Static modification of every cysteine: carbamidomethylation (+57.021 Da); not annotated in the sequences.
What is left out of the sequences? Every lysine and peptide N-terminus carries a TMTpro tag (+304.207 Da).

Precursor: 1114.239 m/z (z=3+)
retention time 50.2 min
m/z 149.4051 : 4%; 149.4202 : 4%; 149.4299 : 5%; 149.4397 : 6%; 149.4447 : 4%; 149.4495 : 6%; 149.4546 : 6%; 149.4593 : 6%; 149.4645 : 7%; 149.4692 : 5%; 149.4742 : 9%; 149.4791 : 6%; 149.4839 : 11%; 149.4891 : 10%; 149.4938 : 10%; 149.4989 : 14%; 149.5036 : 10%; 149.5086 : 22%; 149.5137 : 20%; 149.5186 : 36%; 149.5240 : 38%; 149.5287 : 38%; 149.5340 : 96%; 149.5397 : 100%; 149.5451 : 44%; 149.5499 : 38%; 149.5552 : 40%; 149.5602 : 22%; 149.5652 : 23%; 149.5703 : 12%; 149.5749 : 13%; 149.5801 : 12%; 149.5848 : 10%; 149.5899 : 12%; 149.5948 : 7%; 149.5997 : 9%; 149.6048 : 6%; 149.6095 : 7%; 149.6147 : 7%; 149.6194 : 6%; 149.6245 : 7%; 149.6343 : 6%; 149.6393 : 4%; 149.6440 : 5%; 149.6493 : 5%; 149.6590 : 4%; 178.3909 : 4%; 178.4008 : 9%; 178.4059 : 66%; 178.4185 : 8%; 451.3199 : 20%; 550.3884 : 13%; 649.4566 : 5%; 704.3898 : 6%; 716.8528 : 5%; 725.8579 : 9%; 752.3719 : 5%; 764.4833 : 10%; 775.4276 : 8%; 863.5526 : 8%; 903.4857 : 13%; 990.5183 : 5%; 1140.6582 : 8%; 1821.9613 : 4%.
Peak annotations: {"y1": 451.32, "y2": 550.39, "y3": 649.46, "b4": 704.39, "y4": 764.48, "b5": 775.43, "y5": 863.55, "b6": 903.49, "b7": 990.52, "y8": 1140.66}
Assignment: ADVNAQSSTGNTALTYACAGGYVDVVK (good)
PTMs: only the fixed ones
Formula: C131[13C]14H232N34[15N]4O49S
Calculated monoisotopic mass: 3339.6902 Da
Cleavages seen: 10 of 26
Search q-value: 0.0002
Source protein: Ankyrin repeat domain-containing protein 17 (ANKRD17, O75179)
Taxon: Homo sapiens
Precursor neutral mass: 3339.695 Da
Order not shown by the fragments: A1-N4, S8-A19, G20-Y22

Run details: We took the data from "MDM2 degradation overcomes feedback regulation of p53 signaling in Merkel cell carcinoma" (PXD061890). The analysed material came from Homo sapiens. Enzymatic digestion was performed using trypsin. The measurements used Orbitrap Fusion Lumos as the mass spectrometer and HCD for fragmentation.